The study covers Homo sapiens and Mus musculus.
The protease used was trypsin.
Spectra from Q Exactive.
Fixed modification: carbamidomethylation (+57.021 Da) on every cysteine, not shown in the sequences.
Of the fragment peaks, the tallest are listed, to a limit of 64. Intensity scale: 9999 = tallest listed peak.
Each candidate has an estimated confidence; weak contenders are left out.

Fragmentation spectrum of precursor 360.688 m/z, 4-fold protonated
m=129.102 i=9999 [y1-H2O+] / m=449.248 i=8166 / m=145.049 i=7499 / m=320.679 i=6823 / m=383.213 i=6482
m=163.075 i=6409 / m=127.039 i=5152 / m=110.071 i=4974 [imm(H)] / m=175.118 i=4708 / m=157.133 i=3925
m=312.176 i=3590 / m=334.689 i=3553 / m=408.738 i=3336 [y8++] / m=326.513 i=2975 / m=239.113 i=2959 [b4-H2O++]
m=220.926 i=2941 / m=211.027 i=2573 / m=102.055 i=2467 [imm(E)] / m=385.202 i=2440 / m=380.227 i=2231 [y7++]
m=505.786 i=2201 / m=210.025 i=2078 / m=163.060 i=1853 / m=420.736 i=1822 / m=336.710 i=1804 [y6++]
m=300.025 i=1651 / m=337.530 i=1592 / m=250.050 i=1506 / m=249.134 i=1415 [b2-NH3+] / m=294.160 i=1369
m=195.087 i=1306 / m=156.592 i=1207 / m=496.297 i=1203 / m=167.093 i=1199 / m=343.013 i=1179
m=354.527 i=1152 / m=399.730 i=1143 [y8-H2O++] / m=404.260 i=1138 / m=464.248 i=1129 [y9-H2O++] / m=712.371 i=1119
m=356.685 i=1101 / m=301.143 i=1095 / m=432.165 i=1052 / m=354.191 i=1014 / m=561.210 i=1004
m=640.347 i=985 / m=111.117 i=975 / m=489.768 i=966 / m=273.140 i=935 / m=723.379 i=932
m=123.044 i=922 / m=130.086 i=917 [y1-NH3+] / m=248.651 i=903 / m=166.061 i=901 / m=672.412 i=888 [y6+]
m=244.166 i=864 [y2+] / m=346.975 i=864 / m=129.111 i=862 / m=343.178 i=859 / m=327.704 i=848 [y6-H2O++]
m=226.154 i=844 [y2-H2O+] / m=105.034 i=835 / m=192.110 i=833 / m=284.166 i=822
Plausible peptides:
1) KHDNEGSGSKRPK	probable
Formula: C58H98N22O21
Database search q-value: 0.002
Protein match: X-ray repair cross-complementing protein 6 (XRCC6, P12956)
Location: 544-556
Species: Homo sapiens
Order taken from the database: K1-E5, G8-R11, P12-K13